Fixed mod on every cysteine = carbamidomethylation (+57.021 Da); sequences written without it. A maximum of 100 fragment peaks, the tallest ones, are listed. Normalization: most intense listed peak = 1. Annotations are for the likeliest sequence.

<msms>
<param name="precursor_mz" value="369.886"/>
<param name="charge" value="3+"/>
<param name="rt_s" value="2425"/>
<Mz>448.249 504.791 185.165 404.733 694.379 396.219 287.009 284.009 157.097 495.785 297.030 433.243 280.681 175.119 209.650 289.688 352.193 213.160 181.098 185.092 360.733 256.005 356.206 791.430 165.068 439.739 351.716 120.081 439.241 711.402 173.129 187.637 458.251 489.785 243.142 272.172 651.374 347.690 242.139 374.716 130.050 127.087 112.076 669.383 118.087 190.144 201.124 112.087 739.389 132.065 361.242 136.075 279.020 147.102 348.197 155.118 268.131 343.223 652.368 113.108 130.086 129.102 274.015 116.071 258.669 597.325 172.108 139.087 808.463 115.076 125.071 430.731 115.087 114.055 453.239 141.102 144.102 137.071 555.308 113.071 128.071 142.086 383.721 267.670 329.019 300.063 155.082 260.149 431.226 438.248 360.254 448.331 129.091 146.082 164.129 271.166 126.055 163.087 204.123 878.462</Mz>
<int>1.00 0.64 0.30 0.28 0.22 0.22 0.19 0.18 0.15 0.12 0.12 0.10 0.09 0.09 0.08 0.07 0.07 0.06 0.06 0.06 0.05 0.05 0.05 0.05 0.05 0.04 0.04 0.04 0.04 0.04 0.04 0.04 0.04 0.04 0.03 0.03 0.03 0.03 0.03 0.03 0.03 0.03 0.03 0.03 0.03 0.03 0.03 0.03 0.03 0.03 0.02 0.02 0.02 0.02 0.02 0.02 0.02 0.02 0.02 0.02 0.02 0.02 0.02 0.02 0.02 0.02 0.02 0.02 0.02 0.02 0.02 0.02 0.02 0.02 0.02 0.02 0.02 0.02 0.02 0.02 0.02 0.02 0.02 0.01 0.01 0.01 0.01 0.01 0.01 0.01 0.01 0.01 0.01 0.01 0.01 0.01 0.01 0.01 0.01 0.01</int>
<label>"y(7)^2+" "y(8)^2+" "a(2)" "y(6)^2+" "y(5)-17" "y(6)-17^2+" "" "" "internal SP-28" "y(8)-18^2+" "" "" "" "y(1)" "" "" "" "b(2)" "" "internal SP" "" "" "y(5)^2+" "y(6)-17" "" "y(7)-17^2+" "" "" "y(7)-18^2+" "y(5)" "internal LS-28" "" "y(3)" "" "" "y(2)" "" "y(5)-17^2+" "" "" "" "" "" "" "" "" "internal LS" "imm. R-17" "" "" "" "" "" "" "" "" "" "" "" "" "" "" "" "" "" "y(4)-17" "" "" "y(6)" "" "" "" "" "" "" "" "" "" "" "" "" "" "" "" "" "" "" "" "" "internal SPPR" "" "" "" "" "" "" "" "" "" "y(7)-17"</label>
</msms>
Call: VLSPPRWPR
Conf.: 99%
Elemental formula: C52H82N16O11 | Intensity explained: 60% | Backbone bonds with an ion: 7 of 8 | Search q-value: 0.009 | Protein's organism: Homo sapiens

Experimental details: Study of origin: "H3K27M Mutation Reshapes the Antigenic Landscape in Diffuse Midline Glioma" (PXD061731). The biological material was derived from Homo sapiens. Experimental condition: strain: BT245; material: cells; genotype: H3K27M mutant (parental); health: diffuse midline glioma, H3K27-altered; treatment: untreated; medium: tumour stem medium; extract: HLA class I immunoprecipitation (W6/32). Prep note: protease digestion skipped. The mass spectrometer used was Orbitrap Exploris 480, with HCD as the fragmentation method.